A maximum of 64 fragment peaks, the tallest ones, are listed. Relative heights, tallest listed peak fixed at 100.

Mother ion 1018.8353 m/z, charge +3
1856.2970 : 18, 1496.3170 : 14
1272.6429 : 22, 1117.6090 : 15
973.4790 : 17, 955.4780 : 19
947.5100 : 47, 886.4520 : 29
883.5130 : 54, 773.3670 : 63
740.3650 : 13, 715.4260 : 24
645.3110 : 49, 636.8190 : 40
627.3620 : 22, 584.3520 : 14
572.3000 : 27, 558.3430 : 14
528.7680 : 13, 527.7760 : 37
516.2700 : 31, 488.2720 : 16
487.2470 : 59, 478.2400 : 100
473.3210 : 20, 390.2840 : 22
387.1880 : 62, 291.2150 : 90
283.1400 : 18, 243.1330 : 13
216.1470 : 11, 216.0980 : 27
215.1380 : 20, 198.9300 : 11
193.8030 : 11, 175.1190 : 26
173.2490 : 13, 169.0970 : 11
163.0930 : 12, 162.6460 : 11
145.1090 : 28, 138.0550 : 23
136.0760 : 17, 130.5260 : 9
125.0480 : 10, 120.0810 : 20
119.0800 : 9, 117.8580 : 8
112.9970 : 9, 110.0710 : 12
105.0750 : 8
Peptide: (+144.10)-AYHEQLSVAEITNAC(+57.02)FEPANQM(+15.99)VK(+144.10) (0.90)
Mods: an iTRAQ 4-plex tag on the N-terminus, carbamidomethylation on C15, oxidation on M22 and an iTRAQ 4-plex tag on K24 | Elemental formula: C127[13C]6H208N34[15N]2O42S2 | Theoretical neutral mass: 3053.4830 Da | Observed mass: 3053.484 Da | Order not fixed by the main ion series: Y2-H3, V8-A9, I11-E17, P18-M22
Annotated peaks: immonium H at 110.0710 | immonium F at 120.0810 | immonium Y at 136.0760 | tag ion at 145.1090 | int(PA) at 169.0970 | int(IT) at 215.1380 | int(TN) at 216.0980 | b1 at 216.1470 | int(EI) at 243.1330 | int(PAN) at 283.1400 | y1 at 291.2150 | b5^2 at 387.1880 | y2 at 390.2840 | y3-CH4SO at 473.3210 | b7-H2O^2 at 478.2400 | b7^2 at 487.2470 | a3 at 488.2720 | b3 at 516.2700 | b8-H2O^2 at 527.7760 | b9^2 at 572.3000 | b10^2 at 636.8190 | b4 at 645.3110 | y5-CH4SO at 715.4260 | b5 at 773.3670 | y7-CH4SO at 883.5130 | b6 at 886.4520 | y7 at 947.5100 | b7-H2O at 955.4780 | b7 at 973.4790 | b10 at 1272.6429

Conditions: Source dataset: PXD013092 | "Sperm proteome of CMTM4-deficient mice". Organism: Mus musculus. Protein cleavage by trypsin. Acquired on Q Exactive.